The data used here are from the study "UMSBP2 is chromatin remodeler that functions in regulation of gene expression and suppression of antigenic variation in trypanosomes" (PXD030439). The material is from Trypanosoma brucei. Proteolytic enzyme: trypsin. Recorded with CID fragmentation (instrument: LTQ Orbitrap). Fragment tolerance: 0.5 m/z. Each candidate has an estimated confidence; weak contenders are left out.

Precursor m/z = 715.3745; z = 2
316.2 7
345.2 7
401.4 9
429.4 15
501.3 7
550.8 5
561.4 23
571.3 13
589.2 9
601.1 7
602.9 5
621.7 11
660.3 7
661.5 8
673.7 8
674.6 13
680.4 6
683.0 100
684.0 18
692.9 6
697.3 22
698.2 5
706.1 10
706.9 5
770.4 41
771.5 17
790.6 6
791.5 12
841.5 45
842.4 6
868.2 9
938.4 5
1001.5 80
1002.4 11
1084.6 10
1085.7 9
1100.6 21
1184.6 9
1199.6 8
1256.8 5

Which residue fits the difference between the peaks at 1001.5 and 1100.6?
Gap of 99.1 observed, consistent with residue mass 99.1 for valine (V).

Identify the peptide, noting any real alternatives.
LSEVC(+57.02)APQEAVVK (confidence 0.99)

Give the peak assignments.
345.2: y3; 401.4: a4; 429.4: b4; 501.3: y9 2+; 550.8: y10 2+; 561.4: a5; 571.3: b5-H2O; 589.2: b5; 660.3: b6; 770.4: y7; 771.5: y7 M+1; 841.5: y8; 842.4: y8 M+1; 1001.5: y9; 1002.4: y9 M+1; 1100.6: y10; 1184.6: b11

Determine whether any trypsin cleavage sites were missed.
The peptide contains none.

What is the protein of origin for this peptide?
Uncharacterized protein (Tb03.48K5.840, Q582N1), residues 306 to 318.

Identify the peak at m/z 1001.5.
At m/z 1001.5 the ion is y9, which denotes the last 9 residues (CAPQEAVVK), charge 1+.